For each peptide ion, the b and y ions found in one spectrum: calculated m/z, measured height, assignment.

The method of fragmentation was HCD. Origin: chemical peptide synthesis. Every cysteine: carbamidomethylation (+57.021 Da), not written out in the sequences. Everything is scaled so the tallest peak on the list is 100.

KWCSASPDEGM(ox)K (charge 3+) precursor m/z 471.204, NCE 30
147.113 10 y1
158.094 2 b2^2+
294.148 2 y2
346.650 100 y6^2+
351.170 18 y3
360.660 12 b6^2+
390.166 10 y7^2+
475.212 12 b3
480.212 26 y4
562.244 27 b4
595.239 44 y5
633.281 52 b5
692.292 77 y6
720.313 22 b6
779.324 14 y7

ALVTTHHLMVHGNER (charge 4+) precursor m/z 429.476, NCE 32
175.119 26 y1
185.128 57 b2
306.646 74 y5^2+
356.180 12 y6^2+
364.850 8 y9^3+
410.537 29 y10^3+
418.204 8 y3
421.701 10 y7^2+
444.219 24 y11^3+
475.226 100 y4
477.902 42 y12^3+
478.243 48 y8^2+
510.925 23 y13^3+
546.772 73 y9^2+
612.285 69 y5
615.301 38 y10^2+
665.825 12 y11^2+
711.353 34 y6
716.349 34 y12^2+
842.394 41 y7
955.478 32 y8
1092.537 18 y9

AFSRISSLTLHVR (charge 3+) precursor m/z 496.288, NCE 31
175.119 27 y1
206.127 32 y3^2+
219.113 13 b2
231.627 2 b4^2+
262.669 17 y4^2+
274.187 24 y2
288.169 1 b5^2+
306.145 1 b3
313.193 25 y5^2+
331.685 2 b6^2+
369.735 7 y6^2+
375.201 3 b7^2+
411.246 100 y3
413.251 4 y7^2+
431.743 1 b8^2+
456.767 2 y8^2+
462.246 9 b4
482.267 8 b9^2+
524.330 74 y4
575.330 8 b5
591.359 4 y10^2+
625.378 94 y5
634.875 87 y11^2+
662.362 10 b6
708.410 42 y12^2+
738.462 9 y6
749.394 55 b7
825.494 6 y7
862.478 32 b8
912.526 3 y8
963.526 17 b9
1025.610 2 y9
1076.610 8 b10

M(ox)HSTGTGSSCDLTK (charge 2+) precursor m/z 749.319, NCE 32
147.113 15 y1
248.160 29 y2
285.102 100 b2
361.245 16 y3
372.134 21 b3
473.181 12 b4
675.801 21 y13^2+
867.388 25 y8
968.435 8 y9
1025.457 41 y10
1126.505 42 y11
1137.394 14 b11
1213.536 92 y12
1250.478 13 b12

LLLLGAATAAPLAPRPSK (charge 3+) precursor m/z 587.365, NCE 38
147.113 1 y1
227.175 73 b2
292.679 1 y5^2+
331.198 4 y3
340.259 15 b3
384.740 1 y7^2+
433.266 15 y8^2+
453.344 1 b4
468.785 3 y9^2+
487.299 1 y4
504.303 1 y10^2+
554.827 1 y11^2+
584.352 25 y5
590.346 1 y12^2+
625.864 1 y13^2+
652.439 1 b7
654.375 1 y14^2+
655.389 18 y6
710.917 1 y15^2+
753.487 1 b8
767.459 1 y16^2+
768.473 12 y7
824.524 1 b9
865.525 100 y8
936.562 27 y9
1007.600 18 y10
1108.647 11 y11
1179.684 5 y12
1250.722 1 y13
1307.743 3 y14

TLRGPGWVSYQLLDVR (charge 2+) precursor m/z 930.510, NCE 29
175.119 9 y1
215.139 1 b2
274.187 100 y2
371.240 7 b3
389.214 3 y3
428.262 2 b4
502.298 1 y4
615.382 1 y5
623.322 1 b11^2+
679.864 2 b12^2+
716.883 1 y12^2+
743.441 1 y6
745.394 1 y13^2+
768.415 1 b7
793.920 1 b14^2+
823.444 2 y14^2+
867.484 3 b8
879.986 2 y15^2+
906.504 2 y7
954.516 1 b9
993.536 4 y8
1092.605 3 y9
1117.579 1 b10
1245.637 2 b11
1278.684 1 y10
1358.722 2 b12
1432.758 3 y12
1471.806 2 b13
1489.780 8 y13
1586.833 57 b14
1685.901 3 b15

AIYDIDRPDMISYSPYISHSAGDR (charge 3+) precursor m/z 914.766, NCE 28
175.119 18 y1
185.128 23 b2
321.651 8 y6^2+
347.167 6 y3
365.167 9 y7^2+
418.204 5 y4
421.709 8 y8^2+
463.219 9 b4
503.241 4 y9^2+
505.237 24 y5
530.259 4 b9^2+
551.767 95 y10^2+
576.303 4 b5
595.283 46 y11^2+
595.779 31 b10^2+
642.295 22 y6
652.321 6 b11^2+
676.815 9 y12^2+
691.330 4 b6
695.837 10 b12^2+
720.331 11 y13^2+
729.327 61 y7
776.873 3 y14^2+
820.885 10 b14^2+
842.411 31 y8
847.431 10 b7
948.433 5 y17^2+
1005.475 16 y9
1026.484 9 y18^2+
1059.510 14 b9
1102.528 100 y10
1119.530 6 b19^2+
1140.539 9 y20^2+
1189.560 33 y11
1190.551 39 b10
1198.053 9 y21^2+
1198.565 10 b21^2+
1279.584 24 y22^2+
1284.589 6 b23^2+
1303.635 18 b11
1352.623 6 y12
1390.667 15 b12
1439.655 11 y13
1553.730 11 b13
1640.762 21 b14

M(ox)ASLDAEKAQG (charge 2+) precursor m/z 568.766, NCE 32
204.098 11 y2
219.080 100 b2
275.135 5 y3
306.112 24 b3
403.230 24 y4
419.196 2 b4
467.221 3 b9^2+
531.250 3 b10^2+
532.273 16 y5
534.223 7 b5
603.310 25 y6
605.260 2 b6
718.337 46 y7
734.303 5 b7
831.421 23 y8
862.398 1 b8
918.453 40 y9
933.435 7 b9
989.490 8 y10

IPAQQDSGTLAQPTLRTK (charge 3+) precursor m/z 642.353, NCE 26
147.113 1 y1
211.144 5 b2
248.160 1 y2
282.181 2 b3
358.227 29 y6^2+
404.262 1 y3
410.240 2 b4
422.256 3 y7^2+
457.775 6 y8^2+
514.317 3 y9^2+
517.346 2 y4
538.298 2 b5
564.840 1 y10^2+
593.351 1 y11^2+
618.393 5 y5
636.867 4 y12^2+
653.325 2 b6
694.381 4 y13^2+
715.446 100 y6
740.357 1 b7
758.410 7 y14^2+
797.379 3 b8
822.439 5 y15^2+
839.450 1 b16^2+
843.505 14 y7
857.958 16 y16^2+
889.973 1 b17^2+
898.427 22 b9
906.484 10 y17^2+
914.542 9 y8
1011.511 10 b10
1027.626 1 y9
1082.548 8 b11
1185.695 1 y11
1210.606 4 b12
1272.727 1 y12
1387.754 1 y13

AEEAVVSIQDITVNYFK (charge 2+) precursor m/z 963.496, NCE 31
147.113 7 y1
201.087 100 b2
294.181 19 y2
330.130 78 b3
401.167 97 b4
457.245 15 y3
500.235 53 b5
571.287 56 y4
599.304 10 b6
670.356 25 y5
686.336 4 b7
771.404 33 y6
884.488 15 y7
999.515 23 y8
1127.573 32 y9
1240.657 20 y10
1327.689 73 y11
1426.758 47 y12
1525.826 11 y13
1596.863 3 y14

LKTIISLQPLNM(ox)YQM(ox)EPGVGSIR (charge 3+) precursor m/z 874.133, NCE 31
175.119 17 y1
242.186 6 b2
288.203 6 y2
343.203 23 y7^2+
432.257 38 y4
449.292 3 b8^2+
456.318 14 b4
497.818 4 b9^2+
569.402 10 b5
588.346 11 y6
656.434 7 b6
684.900 4 b12^2+
685.399 100 y7
769.518 14 b7
814.442 30 y8
862.411 30 y15^2+
897.577 22 b8
961.477 28 y9
1045.537 8 b18^2+
1089.536 23 y10
1107.714 6 b10
1252.599 17 y11
1513.677 5 y13

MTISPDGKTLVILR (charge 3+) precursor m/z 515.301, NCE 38
175.119 42 y1
233.095 28 b2
288.203 10 y2
401.287 24 y3
421.795 4 y7^2+
433.212 3 b4
450.305 10 y8^2+
500.355 37 y4
507.819 12 y9^2+
556.345 66 y10^2+
599.861 60 y11^2+
613.440 43 y5
714.487 100 y6
842.582 12 y7
899.604 50 y8
1014.631 36 y9
1111.683 32 y10
1198.715 16 y11